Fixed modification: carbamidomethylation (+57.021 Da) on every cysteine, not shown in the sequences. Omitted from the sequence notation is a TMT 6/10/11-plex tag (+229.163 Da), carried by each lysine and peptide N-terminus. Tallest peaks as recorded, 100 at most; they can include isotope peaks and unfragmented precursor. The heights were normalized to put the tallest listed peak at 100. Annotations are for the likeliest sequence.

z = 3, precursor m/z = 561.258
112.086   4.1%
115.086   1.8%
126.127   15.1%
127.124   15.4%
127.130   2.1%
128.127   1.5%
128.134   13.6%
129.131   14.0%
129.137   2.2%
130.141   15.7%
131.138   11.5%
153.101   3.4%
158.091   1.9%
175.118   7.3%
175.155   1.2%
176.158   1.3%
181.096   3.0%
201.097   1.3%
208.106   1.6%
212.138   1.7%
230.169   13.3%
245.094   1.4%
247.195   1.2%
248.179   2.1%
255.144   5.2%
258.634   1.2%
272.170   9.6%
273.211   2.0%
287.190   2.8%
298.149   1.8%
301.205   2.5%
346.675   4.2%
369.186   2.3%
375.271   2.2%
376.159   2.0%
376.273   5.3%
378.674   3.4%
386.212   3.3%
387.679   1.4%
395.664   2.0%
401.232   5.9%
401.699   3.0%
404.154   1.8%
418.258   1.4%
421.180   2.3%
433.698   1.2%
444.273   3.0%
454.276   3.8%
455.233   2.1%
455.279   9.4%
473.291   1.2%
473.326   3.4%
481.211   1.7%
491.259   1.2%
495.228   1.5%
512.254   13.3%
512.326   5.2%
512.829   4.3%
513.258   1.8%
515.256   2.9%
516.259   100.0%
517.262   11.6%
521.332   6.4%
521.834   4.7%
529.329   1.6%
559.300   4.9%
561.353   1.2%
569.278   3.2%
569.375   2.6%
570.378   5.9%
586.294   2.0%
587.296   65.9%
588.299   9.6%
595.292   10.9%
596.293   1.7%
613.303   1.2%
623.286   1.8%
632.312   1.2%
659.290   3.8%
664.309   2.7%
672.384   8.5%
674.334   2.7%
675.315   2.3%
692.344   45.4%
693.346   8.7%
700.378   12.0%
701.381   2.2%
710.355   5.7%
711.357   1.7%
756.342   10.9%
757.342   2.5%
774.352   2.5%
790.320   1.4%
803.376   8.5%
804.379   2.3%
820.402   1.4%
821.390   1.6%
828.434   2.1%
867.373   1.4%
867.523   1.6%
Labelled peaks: 175.118 y1 | 272.170 y2 | 386.212 y3 | 287.190 b1 | 401.232 b2 | 516.259 b3 | 587.296 b4 | 700.378 b5 | 828.434 b6 | 158.091 y1-NH3 | 255.144 y2-NH3 | 369.186 y3-NH3 | 455.233 y4-H3PO4 | 512.254 y5-H3PO4 | 659.290 y6-H3PO4 | 756.342 y7-H3PO4 | 790.320 y7-CH4SO | 378.674 y7-H3PO4++ | 559.300 a4 | 672.384 a5 | 245.094 int PM(ox) | 112.086 immonium R-NH3 | 230.169 intact tag | 126.127 reporter ion | 127.124 reporter ion | 127.130 reporter ion | 128.127 reporter ion | 128.134 reporter ion | 129.131 reporter ion | 129.137 reporter ion | 130.141 reporter ion | 131.138 reporter ion | 513.258 y5-H3PO4 M+1 | 517.262 b3 M+1 | 588.299 b4 M+1 | 701.381 b5 M+1 | 757.342 y7-H3PO4 M+1
Assignment: GNDAIQPM(ox)GS(ph)NPR
Match probability: 0.99
Matched intensity: 64%
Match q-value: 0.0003
Source protein: Uncharacterized protein (CHLRE_17g723950v5, A0A2K3CQJ3)
Protein's organism: Chlamydomonas reinhardtii
Order not shown by the fragments: P7-S10

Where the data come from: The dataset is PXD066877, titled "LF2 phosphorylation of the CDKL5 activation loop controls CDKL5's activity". The sample is from Chlamydomonas reinhardtii. Cleaved with trypsin. Method used for fragmentation: HCD.